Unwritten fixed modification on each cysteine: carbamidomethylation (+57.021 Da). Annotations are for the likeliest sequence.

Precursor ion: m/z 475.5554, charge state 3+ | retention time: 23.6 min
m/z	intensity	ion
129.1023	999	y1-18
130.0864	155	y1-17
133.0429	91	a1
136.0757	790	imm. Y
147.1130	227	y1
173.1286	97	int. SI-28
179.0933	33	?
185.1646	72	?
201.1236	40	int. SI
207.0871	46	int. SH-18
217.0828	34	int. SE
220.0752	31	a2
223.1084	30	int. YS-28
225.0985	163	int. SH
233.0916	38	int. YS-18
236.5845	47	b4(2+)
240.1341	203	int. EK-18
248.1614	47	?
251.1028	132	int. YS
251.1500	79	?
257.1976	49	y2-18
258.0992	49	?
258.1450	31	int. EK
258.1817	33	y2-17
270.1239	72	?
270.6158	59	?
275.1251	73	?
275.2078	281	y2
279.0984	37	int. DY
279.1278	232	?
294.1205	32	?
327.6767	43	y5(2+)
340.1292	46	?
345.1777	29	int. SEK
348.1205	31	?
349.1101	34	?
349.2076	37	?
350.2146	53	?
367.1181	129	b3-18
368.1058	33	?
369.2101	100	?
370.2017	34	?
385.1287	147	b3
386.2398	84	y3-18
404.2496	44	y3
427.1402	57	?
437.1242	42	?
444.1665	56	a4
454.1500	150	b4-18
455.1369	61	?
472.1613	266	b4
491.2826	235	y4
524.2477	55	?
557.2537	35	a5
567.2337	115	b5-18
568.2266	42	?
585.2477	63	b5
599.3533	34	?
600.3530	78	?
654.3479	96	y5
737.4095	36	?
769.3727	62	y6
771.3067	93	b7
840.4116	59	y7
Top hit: CSHSIADYSEKK [secure]
Elemental formula: C59H93N17O22S | Calculated mass: 1423.6402 Da | Precursor mass error: +2.9 ppm | Share of listed intensity explained: 78% | Cleavages seen: 9 of 11 | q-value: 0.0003 | Protein: Malate dehydrogenase (TDE_2446, Q73JN6) | Observed mass: 1423.644 Da | Order not shown by the fragments: C1-H3

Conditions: Derived from Treponema denticola ATCC 35405. Conditions of this sample: strain: ATCC 35405. Digestion: trypsin. Instrument: Q Exactive, HCD.